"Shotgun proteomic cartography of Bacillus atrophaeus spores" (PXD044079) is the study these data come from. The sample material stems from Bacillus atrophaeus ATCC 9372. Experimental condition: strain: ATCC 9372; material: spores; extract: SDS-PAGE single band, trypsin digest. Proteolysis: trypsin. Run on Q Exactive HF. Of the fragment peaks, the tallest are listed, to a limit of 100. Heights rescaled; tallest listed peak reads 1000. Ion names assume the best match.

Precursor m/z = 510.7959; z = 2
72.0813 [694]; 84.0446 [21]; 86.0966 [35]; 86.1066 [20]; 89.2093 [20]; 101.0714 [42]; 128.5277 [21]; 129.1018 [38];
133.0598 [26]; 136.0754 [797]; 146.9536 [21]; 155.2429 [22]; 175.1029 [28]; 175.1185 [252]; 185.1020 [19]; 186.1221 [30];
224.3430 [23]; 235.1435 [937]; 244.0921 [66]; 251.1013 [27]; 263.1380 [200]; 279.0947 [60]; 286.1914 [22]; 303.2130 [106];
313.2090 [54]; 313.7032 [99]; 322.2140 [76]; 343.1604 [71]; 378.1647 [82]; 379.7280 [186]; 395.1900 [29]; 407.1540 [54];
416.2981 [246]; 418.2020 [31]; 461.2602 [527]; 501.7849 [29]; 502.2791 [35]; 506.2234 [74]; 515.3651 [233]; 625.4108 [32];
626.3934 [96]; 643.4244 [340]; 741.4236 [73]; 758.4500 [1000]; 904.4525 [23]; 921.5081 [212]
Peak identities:
758.45,y(6)
235.14,a(2)
136.08,Imm-Y
72.08,Imm-V
461.26,y(7)^2
643.42,y(5)
175.12,y(1)
416.30,y(3)
515.37,y(4)
921.51,y(7)
263.14,b(2)
379.73,y(6)^2
303.21,y(2)
313.70,y(5)-NH3^2
626.39,y(5)-NH3
378.16,b(3)
322.21,y(5)^2
506.22,b(4)
741.42,y(6)-NH3
343.16,internal DQV
244.09,internal DQ
279.09,internal YD
407.15,internal YDQ
101.07,Imm-Q
86.10,Imm-L/I
502.28,precursor-NH3^2
501.78,precursor-H2O^2
251.10,internal YD-CO
84.04,Imm-Q-NH3
Candidate: VYDQVLKR
Posterior probability: 0.99
Other possibilities: none found
PTMs: none | Chemical formula: C46H77N13O13 | Calculated monoisotopic mass: 1019.5764 Da | Matched intensity: 94% | Protein match: 1-pyrroline-5-carboxylate dehydrogenase (rocA, A0ABM5M4L2) | Position in protein: 332-339 | Order not fixed by the main ion series: none